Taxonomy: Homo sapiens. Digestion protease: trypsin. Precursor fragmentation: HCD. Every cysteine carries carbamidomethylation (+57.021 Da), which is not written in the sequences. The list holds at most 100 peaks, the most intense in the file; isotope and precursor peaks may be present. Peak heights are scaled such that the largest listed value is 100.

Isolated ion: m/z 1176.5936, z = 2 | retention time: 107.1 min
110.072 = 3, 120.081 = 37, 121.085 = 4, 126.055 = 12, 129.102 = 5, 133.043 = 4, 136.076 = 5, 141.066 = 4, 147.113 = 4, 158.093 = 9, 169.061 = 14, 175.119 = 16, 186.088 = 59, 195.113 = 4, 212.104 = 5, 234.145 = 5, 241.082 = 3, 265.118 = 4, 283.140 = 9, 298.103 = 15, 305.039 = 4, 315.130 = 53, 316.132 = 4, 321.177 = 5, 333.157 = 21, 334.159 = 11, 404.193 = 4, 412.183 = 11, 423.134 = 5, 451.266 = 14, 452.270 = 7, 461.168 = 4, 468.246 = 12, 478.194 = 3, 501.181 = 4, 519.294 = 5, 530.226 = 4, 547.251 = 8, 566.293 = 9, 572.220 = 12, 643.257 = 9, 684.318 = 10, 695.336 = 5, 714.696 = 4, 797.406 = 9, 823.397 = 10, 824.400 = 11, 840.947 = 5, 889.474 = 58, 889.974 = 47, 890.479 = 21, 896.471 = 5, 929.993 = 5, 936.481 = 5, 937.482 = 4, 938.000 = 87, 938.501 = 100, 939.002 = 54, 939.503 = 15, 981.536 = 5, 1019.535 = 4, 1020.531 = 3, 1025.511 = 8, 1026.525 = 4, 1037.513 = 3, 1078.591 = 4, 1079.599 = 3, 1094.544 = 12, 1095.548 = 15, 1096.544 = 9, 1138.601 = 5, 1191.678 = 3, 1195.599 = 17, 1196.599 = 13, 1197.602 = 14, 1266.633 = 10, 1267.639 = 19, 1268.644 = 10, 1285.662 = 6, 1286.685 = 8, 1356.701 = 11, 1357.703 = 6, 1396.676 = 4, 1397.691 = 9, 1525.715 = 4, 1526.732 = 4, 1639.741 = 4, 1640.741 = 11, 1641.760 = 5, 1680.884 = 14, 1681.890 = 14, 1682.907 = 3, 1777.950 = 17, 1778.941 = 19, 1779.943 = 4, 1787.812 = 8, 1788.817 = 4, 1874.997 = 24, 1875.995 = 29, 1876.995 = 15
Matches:
- GQEYPPPNLAFLEVLSEFSSK: almost certain, 99%
Modifications: none
Precursor error: +1.8 ppm
Bond coverage: 16 of 20
Protein: Cohesin subunit SA-1 (STAG1, Q8WVM7)
Location: 993-1013
Ions assigned: 147.113 [y1] | 234.145 [y2] | 321.177 [y3] | 468.246 [y4] | 684.318 [y6] | 797.406 [y7] | 896.471 [y8] | 1025.511 [y9] | 1138.601 [y10] | 1285.662 [y11] | 1356.701 [y12] | 1680.884 [y15] | 840.947 [y15++] | 1777.950 [y16] | 889.474 [y16++] | 1874.997 [y17] | 938.000 [y17++] | 1019.535 [y18++] | 186.088 [b2] | 315.130 [b3] | 478.194 [b4] | 129.102 [y1-H2O] | 169.061 [b2-NH3] | 298.103 [b3-NH3] | 461.168 [b4-NH3] | 158.093 [a2] | 195.113 [PP internal] | 212.104 [PN internal] | 519.294 [PPPNL internal] | 120.081 [imm(F)] | 136.076 [imm(Y)] | 121.085 [imm(F) isotope] | 316.132 [b3 isotope] | 889.974 [y16++ isotope] | 890.479 [y16++ 2nd isotope] | 938.501 [y17++ isotope] | 939.002 [y17++ 2nd isotope] | 939.503 [y17++ 3rd isotope] | 1357.703 [y12 isotope] | 1681.890 [y15 isotope] | 1682.907 [y15 2nd isotope] | 1778.941 [y16 isotope] | 1779.943 [y16 2nd isotope] | 1875.995 [y17 isotope] | 1876.995 [y17 2nd isotope]